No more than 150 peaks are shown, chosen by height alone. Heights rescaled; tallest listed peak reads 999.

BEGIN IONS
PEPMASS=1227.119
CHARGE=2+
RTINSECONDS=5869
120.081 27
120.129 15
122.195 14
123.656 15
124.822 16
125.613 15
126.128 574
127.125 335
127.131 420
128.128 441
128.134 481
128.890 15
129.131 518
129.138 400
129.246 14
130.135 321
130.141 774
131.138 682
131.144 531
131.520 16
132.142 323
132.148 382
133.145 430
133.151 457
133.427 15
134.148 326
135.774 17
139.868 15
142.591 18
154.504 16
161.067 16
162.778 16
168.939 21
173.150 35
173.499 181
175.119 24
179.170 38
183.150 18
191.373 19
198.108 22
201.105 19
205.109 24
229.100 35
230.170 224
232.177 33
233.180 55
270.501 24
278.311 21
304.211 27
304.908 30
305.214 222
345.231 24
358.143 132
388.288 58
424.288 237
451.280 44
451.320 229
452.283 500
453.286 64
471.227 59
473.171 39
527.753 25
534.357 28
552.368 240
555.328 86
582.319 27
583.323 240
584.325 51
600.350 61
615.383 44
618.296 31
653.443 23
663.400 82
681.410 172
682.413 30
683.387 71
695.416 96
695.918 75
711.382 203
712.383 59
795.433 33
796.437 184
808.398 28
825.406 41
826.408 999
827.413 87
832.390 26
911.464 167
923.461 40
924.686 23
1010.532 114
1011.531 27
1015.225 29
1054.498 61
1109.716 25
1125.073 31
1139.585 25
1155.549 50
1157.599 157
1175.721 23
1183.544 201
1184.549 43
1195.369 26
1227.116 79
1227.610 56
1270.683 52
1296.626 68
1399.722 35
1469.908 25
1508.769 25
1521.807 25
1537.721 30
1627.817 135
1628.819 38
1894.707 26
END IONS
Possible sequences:
1. (tmtpro)-FMQDPMEIFVDDETK(tmtpro), 0.99
Monoisotopic mass: 2452.2151 Da | Intensity explained: 87% | Bonds covered: 14 of 14 | Organism: Rattus norvegicus | Observed mass: 2452.223 Da
Labelled peaks:
m/z 451.320: y1
m/z 552.368: y2
m/z 681.410: y3
m/z 796.437: y4
m/z 911.464: y5
m/z 1010.532: y6
m/z 1157.599: y7
m/z 1270.683: y8
m/z 1399.722: y9
m/z 1627.817: y11
m/z 452.283: b1
m/z 583.323: b2
m/z 711.382: b3
m/z 826.408: b4
m/z 923.461: b5
m/z 1054.498: b6
m/z 1183.544: b7
m/z 1296.626: b8
m/z 534.357: y2-H2O
m/z 663.400: y3-H2O
m/z 1139.585: y7-H2O
m/z 808.398: b4-H2O
m/z 424.288: a1
m/z 555.328: a2
m/z 683.387: a3
m/z 1155.549: a7
m/z 1227.116: precursor(2+)
m/z 201.105: internal-PM-CO
m/z 229.100: internal-PM
m/z 358.143: internal-PME
m/z 471.227: internal-PMEI
m/z 473.171: internal-DPME
m/z 618.296: internal-PMEIF
m/z 120.081: imm(F)
m/z 305.214: tag ion
m/z 126.128: tag reporter
m/z 127.125: tag reporter
m/z 127.131: tag reporter
m/z 128.128: tag reporter
m/z 128.134: tag reporter
m/z 129.131: tag reporter
m/z 129.138: tag reporter
m/z 130.135: tag reporter
m/z 130.141: tag reporter
m/z 131.138: tag reporter
m/z 131.144: tag reporter
m/z 132.142: tag reporter
m/z 132.148: tag reporter
m/z 133.145: tag reporter
m/z 133.151: tag reporter
m/z 134.148: tag reporter
m/z 453.286: b1 M+1
m/z 584.325: b2 M+1
m/z 682.413: y3 M+1
m/z 712.383: b3 M+1
m/z 827.413: b4 M+1
m/z 1011.531: y6 M+1
m/z 1184.549: b7 M+1
m/z 1227.610: precursor(2+) M+1
m/z 1628.819: y11 M+1

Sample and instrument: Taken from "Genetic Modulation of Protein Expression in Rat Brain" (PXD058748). Sample: Rattus norvegicus. The sample: material: whole brain. Protease used: trypsin. The mass spectrometer used was Orbitrap Fusion, with HCD as the fragmentation method.